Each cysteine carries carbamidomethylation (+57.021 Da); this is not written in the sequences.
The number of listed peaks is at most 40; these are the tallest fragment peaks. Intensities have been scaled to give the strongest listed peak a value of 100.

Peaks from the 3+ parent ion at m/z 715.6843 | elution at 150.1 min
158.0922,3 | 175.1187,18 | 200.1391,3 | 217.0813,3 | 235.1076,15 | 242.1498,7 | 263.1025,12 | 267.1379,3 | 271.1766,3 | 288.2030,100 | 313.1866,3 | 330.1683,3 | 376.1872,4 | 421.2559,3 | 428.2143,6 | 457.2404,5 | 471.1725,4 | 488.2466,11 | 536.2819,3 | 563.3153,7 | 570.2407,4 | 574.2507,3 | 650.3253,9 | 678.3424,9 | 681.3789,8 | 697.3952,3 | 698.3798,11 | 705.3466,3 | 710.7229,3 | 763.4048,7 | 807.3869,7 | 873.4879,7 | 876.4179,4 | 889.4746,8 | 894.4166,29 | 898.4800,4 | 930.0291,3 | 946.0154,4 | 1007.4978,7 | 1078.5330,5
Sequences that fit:
1) DFLSEIFSQAISEDTSTVR	confident, 99%
PTMs: none; Molecular formula: C93H145N23O35; Calculated monoisotopic mass: 2144.0273 Da; Precursor error: +1.7 ppm; Bond coverage: 10 of 18; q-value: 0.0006; Precursor neutral mass: 2144.031 Da
Fragment annotation:
158.0922,3 = y1-NH3 | 175.1187,18 = y1 | 200.1391,3 = none | 217.0813,3 = none | 235.1076,15 = a2 | 242.1498,7 = none | 263.1025,12 = b2 | 267.1379,3 = none | 271.1766,3 = none | 288.2030,100 = none | 313.1866,3 = int. QAI | 330.1683,3 = int. LSE | 376.1872,4 = b3 | 421.2559,3 = none | 428.2143,6 = none | 457.2404,5 = none | 471.1725,4 = none | 488.2466,11 = none | 536.2819,3 = none | 563.3153,7 = y5 | 570.2407,4 = none | 574.2507,3 = b5-H2O | 650.3253,9 = none | 678.3424,9 = y6 | 681.3789,8 = none | 697.3952,3 = none | 698.3798,11 = none | 705.3466,3 = b6 | 710.7229,3 = none | 763.4048,7 = none | 807.3869,7 = y7 | 873.4879,7 = none | 876.4179,4 = none | 889.4746,8 = none | 894.4166,29 = y8 | 898.4800,4 = none | 930.0291,3 = none | 946.0154,4 = none | 1007.4978,7 = y9 | 1078.5330,5 = y10

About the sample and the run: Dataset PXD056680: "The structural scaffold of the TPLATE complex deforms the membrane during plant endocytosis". The sample analysed here came from Arabidopsis thaliana. The proteins underwent trypsin digestion.